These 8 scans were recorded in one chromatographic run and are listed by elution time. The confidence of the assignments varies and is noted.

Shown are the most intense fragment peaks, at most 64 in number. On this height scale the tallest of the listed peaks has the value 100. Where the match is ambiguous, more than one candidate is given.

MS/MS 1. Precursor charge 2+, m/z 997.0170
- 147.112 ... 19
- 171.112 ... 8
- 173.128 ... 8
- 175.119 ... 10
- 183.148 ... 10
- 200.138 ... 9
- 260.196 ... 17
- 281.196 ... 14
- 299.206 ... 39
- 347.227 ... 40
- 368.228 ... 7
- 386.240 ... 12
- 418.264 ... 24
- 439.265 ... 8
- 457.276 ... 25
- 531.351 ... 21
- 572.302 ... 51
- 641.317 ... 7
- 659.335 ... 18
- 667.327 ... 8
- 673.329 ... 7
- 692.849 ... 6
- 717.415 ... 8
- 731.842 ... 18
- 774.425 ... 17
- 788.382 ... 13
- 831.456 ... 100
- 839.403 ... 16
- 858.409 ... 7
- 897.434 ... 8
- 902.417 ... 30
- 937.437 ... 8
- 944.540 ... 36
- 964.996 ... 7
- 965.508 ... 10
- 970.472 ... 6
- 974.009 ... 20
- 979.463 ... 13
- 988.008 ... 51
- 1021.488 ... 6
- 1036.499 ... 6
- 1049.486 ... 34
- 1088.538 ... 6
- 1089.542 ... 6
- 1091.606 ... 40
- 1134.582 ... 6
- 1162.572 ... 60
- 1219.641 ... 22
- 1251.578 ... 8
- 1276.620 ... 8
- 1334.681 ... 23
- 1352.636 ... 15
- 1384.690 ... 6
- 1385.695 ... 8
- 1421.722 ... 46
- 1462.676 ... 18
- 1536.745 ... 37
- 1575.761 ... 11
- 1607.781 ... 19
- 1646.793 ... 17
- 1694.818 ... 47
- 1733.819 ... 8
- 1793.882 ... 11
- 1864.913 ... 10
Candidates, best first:
* KAVSADSS[Formyl]GAFIGGGELASLK: 85%
* anything else: 15%
Mods: formylation on S8
Molecular formula: C86H141N23O31
Bonds covered: 18 of 20
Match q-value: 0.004
Matched peaks: 147.11 y1, 260.20 y2, 347.23 y3, 418.26 y4, 531.35 y5, 717.42 y7, 774.43 y8, 831.46 y9, 944.54 y10, 1091.61 y11, 1334.68 y14, 1421.72 y15, 1536.75 y16, 1607.78 y17, 1694.82 y18, 1793.88 y19, 1864.91 y20, 200.14 b2, 299.21 b3, 386.24 b4, 457.28 b5, 572.30 b6, 659.34 b7, 902.42 b10, 1049.49 b11, 1162.57 b12, 1276.62 b14, 667.33 b15++, 1462.68 b16, 731.84 b16++, 1575.76 b17, 788.38 b17++, 1646.79 b18, 1733.82 b19, 839.40 y18-NH3++, 281.20 b3-H2O, 368.23 b4-H2O, 439.27 b5-H2O, 641.32 b7-H2O, 858.41 b19-H2O++, 1021.49 a11, 988.01 precursor-H2O++, 171.11 internal-AV

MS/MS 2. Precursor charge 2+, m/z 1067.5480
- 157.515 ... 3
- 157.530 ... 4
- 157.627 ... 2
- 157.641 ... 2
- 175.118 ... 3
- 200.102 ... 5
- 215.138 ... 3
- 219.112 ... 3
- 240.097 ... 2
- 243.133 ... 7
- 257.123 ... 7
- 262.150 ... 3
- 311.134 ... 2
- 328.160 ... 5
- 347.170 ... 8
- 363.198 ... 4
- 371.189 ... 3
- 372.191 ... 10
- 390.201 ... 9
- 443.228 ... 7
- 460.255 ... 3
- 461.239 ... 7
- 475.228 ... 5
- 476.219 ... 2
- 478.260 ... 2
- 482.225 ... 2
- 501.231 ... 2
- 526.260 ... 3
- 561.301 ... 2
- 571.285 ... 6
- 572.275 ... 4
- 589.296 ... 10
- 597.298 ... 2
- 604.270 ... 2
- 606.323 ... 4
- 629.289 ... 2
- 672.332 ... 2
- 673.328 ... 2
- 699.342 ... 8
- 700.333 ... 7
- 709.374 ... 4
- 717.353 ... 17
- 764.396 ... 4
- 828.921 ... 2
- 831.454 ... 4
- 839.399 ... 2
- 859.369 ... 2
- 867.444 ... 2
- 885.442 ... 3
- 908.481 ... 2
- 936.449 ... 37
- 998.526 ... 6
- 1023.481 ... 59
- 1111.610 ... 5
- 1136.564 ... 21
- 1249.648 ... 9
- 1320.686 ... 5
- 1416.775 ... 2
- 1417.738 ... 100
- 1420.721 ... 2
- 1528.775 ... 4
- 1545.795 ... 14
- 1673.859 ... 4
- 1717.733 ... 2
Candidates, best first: no reliable match

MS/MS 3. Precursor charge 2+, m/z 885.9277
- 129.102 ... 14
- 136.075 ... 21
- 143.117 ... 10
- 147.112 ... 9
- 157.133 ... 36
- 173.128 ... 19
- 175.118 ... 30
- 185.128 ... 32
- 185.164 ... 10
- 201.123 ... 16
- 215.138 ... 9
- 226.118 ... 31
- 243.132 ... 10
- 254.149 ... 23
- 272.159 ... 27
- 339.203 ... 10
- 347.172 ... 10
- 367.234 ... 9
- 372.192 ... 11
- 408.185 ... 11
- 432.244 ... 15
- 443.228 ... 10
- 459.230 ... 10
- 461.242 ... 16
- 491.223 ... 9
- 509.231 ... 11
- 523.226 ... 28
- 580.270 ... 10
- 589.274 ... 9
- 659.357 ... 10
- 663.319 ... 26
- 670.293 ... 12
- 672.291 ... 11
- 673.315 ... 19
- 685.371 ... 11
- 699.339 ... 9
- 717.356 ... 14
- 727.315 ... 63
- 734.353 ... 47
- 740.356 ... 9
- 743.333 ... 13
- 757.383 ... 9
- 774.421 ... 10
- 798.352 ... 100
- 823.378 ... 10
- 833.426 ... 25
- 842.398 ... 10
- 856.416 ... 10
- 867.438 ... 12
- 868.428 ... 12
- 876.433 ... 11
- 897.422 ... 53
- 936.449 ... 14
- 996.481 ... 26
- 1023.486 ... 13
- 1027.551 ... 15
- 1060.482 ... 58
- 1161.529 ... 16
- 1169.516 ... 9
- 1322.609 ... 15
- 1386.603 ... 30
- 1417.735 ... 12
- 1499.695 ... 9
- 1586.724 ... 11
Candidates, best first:
* ALSID[Dehydrated]AGTYVAGFSNM[Oxidation]R: 85%
* anything else: 15%
Mods: dehydration on D5 and oxidation on M16
Molecular formula: C77H119N21O25S
Bonds covered: 11 of 16
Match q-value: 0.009
Matched peaks: 175.12 y1, 523.23 y4, 670.29 y5, 727.32 y6, 798.35 y7, 897.42 y8, 1060.48 y9, 1161.53 y10, 1386.60 y13, 1499.70 y14, 1586.72 y15, 185.13 b2, 272.16 b3, 459.23 y4-CH4SO, 663.32 y6-CH4SO, 734.35 y7-CH4SO, 833.43 y8-CH4SO, 996.48 y9-CH4SO, 1322.61 y13-CH4SO, 254.15 b3-H2O, 367.23 b4-H2O, 856.42 b9-H2O, 157.13 a2, 173.13 internal-LS-CO, 201.12 internal-LS, 136.08 imm Y

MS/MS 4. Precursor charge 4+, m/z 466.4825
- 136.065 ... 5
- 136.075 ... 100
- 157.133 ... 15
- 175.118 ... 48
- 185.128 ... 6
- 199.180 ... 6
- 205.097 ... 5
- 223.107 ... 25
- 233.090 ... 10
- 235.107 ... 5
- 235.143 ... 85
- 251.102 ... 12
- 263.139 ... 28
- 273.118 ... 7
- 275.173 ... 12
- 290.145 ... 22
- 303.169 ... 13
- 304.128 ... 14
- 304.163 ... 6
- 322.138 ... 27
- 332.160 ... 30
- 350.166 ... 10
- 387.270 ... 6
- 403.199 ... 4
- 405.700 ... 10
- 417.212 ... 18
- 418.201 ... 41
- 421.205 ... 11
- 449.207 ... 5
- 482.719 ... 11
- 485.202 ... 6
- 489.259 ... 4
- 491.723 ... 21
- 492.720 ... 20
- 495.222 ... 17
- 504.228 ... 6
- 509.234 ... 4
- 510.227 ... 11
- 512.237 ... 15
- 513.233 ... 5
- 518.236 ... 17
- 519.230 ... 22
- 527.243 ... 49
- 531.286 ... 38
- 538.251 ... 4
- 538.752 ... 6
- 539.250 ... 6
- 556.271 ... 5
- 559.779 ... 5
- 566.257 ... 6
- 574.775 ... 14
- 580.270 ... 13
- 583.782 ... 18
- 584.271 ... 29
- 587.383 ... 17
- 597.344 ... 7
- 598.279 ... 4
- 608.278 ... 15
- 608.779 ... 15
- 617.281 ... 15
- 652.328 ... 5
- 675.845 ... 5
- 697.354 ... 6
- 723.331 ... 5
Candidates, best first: no reliable match

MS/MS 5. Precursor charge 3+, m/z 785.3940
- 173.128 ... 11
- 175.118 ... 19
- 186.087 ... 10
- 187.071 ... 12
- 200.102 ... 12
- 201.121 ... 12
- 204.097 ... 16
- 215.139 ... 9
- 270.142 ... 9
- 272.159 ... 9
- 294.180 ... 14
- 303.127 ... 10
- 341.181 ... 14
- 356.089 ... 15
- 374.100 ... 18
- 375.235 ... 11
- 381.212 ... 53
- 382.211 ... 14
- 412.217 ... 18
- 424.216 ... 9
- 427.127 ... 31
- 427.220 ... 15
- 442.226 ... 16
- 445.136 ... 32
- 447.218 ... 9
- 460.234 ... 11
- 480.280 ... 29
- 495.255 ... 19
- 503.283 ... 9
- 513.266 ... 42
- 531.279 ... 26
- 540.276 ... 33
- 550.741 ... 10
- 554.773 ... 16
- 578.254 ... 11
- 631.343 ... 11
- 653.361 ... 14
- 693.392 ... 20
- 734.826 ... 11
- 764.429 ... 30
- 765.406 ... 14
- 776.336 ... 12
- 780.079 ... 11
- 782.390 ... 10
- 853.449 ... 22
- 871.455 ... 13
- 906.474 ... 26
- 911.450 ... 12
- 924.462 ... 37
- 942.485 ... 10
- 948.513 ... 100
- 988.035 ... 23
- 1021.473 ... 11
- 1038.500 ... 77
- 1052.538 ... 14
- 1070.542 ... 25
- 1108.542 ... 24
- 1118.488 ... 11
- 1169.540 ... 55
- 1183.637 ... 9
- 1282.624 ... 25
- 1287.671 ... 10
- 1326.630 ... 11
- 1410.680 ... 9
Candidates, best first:
* TGTSLAPATAAQLMNC[Carbamidomethyl]ANVVSFK as its M+2 isotope: 99%
Mods: carbamidomethylation on C16
Molecular formula: C100H166N28O33S2
Bonds covered: 13 of 22
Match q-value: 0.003
Matched peaks: 294.18 y2, 381.21 y3, 480.28 y4, 693.39 y6, 764.43 y7, 924.46 y8, 1038.50 y9, 1169.54 y10, 1282.62 y11, 1410.68 y12, 911.45 y17++, 460.23 b5, 531.28 b6, 871.46 b10, 942.49 b11, 1070.54 b12, 1183.64 b13, 1021.47 y9-NH3, 442.23 b5-H2O, 513.27 b6-H2O, 1052.54 b12-H2O, 503.28 a6, 173.13 internal-SL-CO, 186.09 internal-AN, 200.10 internal-AQ, 201.12 internal-SL, 270.14 internal-PAT, 272.16 internal-SLA, 341.18 internal-APAT, 412.22 internal-PATAA, 540.28 internal-PATAAQ

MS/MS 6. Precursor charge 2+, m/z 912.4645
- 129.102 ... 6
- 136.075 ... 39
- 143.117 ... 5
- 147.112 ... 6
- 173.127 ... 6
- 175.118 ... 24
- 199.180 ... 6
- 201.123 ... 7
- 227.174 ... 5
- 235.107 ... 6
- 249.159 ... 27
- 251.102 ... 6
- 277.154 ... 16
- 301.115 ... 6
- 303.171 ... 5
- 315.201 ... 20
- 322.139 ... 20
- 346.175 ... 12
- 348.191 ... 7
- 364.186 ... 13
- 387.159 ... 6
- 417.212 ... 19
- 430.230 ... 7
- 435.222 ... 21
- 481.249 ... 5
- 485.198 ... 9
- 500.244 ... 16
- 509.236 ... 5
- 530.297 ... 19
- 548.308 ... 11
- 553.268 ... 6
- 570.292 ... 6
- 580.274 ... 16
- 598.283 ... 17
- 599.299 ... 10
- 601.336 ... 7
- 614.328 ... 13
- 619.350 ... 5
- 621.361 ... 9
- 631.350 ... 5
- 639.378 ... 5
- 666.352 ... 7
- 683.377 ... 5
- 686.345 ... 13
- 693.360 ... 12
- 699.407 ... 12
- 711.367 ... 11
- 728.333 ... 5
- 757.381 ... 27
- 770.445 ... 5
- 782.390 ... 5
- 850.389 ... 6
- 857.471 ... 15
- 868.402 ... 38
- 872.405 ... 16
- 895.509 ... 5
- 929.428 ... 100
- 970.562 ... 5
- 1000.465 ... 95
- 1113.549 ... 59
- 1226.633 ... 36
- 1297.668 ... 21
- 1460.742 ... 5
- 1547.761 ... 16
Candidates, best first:
* YISYALLAGDASVLD[Dehydrated]DR: 45%
* YISYALLAGDASVLDD[Dehydrated]R: 45%
Matched peaks (top candidate): 175.12 y1, 387.16 y3, 500.24 y4, 686.35 y6, 757.38 y7, 872.41 y8, 929.43 y9, 1000.47 y10, 1113.55 y11, 1226.63 y12, 1297.67 y13, 1460.74 y14, 1547.76 y15, 277.15 b2, 364.19 b3, 598.28 b5, 711.37 b6, 346.18 b3-H2O, 509.24 b4-H2O, 580.27 b5-H2O, 693.36 b6-H2O, 249.16 a2, 570.29 a5, 683.38 a6, 173.13 internal-IS-CO, 199.18 internal-LL-CO, 201.12 internal-IS, 227.17 internal-LL, 235.11 internal-YA, 251.10 internal-SY, 322.14 internal-SYA, 348.19 internal-YAL, 435.22 internal-ISYA, 136.08 imm Y

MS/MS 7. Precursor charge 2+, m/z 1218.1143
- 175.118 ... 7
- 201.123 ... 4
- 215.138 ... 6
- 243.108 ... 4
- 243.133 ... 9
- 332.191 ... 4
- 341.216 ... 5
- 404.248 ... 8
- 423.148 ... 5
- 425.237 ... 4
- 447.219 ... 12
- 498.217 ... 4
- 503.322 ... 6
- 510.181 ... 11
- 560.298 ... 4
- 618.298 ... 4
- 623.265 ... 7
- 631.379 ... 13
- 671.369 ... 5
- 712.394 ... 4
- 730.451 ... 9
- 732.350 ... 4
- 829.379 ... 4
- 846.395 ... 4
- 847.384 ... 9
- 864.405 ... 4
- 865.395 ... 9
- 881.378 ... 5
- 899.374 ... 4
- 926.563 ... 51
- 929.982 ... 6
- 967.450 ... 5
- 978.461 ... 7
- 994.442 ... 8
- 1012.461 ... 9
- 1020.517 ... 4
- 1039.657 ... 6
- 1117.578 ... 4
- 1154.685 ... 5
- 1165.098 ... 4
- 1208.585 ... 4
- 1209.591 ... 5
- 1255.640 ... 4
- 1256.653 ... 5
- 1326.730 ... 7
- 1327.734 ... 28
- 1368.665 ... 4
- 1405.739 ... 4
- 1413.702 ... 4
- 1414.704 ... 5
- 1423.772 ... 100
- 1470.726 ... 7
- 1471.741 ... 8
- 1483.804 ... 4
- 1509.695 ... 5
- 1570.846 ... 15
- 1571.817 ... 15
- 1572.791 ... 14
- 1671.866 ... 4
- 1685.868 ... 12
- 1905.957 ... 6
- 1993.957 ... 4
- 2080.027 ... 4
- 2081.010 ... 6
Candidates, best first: not identified

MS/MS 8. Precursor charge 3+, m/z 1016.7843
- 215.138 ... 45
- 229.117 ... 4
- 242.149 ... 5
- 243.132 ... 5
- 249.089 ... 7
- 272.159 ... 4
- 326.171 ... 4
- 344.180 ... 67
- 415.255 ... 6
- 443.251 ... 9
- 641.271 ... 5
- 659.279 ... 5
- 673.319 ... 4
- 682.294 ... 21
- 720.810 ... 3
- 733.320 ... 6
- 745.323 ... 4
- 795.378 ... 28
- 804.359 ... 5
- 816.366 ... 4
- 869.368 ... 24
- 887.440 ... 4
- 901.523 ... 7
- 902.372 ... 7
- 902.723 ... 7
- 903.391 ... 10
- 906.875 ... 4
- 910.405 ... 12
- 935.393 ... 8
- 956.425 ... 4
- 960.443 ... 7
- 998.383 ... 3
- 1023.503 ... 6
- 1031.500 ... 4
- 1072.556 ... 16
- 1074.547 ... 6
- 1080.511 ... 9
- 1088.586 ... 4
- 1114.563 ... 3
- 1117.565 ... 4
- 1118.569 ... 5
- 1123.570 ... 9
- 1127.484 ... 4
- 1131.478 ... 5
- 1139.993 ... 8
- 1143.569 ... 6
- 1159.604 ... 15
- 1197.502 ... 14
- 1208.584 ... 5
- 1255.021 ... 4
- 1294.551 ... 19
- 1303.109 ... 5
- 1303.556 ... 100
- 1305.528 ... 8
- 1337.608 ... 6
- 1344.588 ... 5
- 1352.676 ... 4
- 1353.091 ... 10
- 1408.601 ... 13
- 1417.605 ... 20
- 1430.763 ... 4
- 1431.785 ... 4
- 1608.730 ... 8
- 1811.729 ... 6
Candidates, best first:
* TIEVPDDQYILDAAEEQGIDLPYSC[Carbamidomethyl]R, carrying a calcium ion in place of two protons (+37.947 Da) at an undetermined site: 90%
Matched peaks: 682.29 y5, 795.38 y6, 910.41 y7, 1023.50 y8, 1080.51 y9, 1208.58 y10, 1337.61 y11, 1608.73 y14, 1139.99 y19++, 1197.50 y20++, 1255.02 y21++, 1303.56 y22++, 1353.09 y23++, 1417.61 y24++, 215.14 b2, 344.18 b3, 443.25 b4, 1131.48 y19-NH3++, 1294.55 y22-H2O++, 1344.59 y23-NH3++, 1408.60 y24-H2O++, 326.17 b3-H2O, 415.26 a4, 229.12 internal-EV, 243.13 internal-IE

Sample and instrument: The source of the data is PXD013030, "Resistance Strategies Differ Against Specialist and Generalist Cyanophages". Sample conditions: organism: Synechococcus; treatment: cyanophage infection. The protein sample was treated with trypsin for digestion. The spectra come from Q Exactive, and fragmentation was by HCD.